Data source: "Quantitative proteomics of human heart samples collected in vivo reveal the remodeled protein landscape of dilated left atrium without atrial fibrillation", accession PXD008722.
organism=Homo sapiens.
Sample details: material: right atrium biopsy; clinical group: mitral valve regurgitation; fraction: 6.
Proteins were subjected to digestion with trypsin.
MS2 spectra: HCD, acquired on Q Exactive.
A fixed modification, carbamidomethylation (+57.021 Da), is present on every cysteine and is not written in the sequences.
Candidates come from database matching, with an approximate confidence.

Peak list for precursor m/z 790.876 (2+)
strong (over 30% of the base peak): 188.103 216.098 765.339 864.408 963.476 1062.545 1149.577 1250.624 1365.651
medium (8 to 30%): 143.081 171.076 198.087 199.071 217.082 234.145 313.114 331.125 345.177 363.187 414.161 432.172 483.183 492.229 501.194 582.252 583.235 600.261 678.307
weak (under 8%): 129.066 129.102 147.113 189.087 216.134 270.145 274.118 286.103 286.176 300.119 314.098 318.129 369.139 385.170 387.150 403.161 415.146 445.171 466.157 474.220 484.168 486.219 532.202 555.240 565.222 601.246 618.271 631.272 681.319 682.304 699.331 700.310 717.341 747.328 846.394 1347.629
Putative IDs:
1. NTDTSVVVSWEESK	near certain
Mods: none
Chemical formula: C67H105N17O27
Calculated monoisotopic mass: 1579.7366 Da
Bonds covered: 12 of 13
Protein match: Myomesin-1 (MYOM1, P52179)
Position in protein: 750-763
Protein's organism: Homo sapiens
What each peak is: y1 (147.113), y2 (234.145), y3 (363.187), y4 (492.229), y5 (678.307), y6 (765.339), y7 (864.408), y8 (963.476), y9 (1062.545), y10 (1149.577), y11 (1250.624), y12 (1365.651), b2 (216.098), b3 (331.125), b4 (432.172), b6 (618.271), b7 (717.341), y1-18 (129.102), y2-18 (216.134), y3-18 (345.177), y4-18 (474.220), y6-18 (747.328), y7-18 (846.394), b2-18 (198.087), b2-17 (199.071), b3-18 (313.114), b3-17 (314.098), b4-18 (414.161), b4-17 (415.146), b5-18 (501.194), b6-18 (600.261), b6-17 (601.246), b7-18 (699.331), b7-17 (700.310), a2 (188.103), internal TS-18 (171.076), internal TS (189.087), internal TD (217.082), internal SW (274.118), internal SVV (286.176), internal TDT-18 (300.119), internal TDT (318.129), internal SWE (403.161), internal WEE (445.171), internal SWEE (532.202)